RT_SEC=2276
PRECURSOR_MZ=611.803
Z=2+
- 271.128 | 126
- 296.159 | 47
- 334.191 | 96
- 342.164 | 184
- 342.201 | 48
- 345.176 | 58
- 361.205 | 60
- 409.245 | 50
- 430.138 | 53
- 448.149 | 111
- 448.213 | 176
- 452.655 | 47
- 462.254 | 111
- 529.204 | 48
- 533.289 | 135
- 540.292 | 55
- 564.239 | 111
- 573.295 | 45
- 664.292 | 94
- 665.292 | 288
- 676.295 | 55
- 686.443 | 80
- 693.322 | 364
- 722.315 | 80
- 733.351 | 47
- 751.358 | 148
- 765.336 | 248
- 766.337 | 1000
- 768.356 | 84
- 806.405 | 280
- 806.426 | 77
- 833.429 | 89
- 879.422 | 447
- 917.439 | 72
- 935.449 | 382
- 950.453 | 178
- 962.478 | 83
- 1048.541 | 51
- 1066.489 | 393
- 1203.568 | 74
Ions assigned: 361.21 -> y3+ +DVK, 462.25 -> y4+ +T, 533.29 -> y5+ +A, 693.32 -> y6+ +C[Carbamidomethyl], 806.41 -> y7+ +I, 935.45 -> y8+ +E, 1048.54 -> y9+ +L, 676.30 -> y6-NH3+, 917.44 -> y8-H2O+, 448.15 -> internal-C[Carbamidomethyl]ATD
Proposed peptide: SSLEIC[Carbamidomethyl]ATDVK
Assignment confidence: 99%
Other candidates: none
Modified residues: carbamidomethylation on C6; Chemical formula: C50H87N13O20S; Matched intensity: 26%; Cleavages seen: 7 of 10; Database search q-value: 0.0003; Observed mass: 1221.591 Da; Order not fixed by the main ion series: D9-K11

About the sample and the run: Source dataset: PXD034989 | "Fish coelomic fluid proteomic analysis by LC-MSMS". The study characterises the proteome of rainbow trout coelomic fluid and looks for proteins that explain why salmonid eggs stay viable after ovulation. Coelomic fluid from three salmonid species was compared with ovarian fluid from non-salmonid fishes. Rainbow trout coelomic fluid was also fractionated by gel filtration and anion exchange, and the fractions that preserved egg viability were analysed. The protein sample was treated with trypsin for digestion. Analysis was carried out on timsTOF Pro.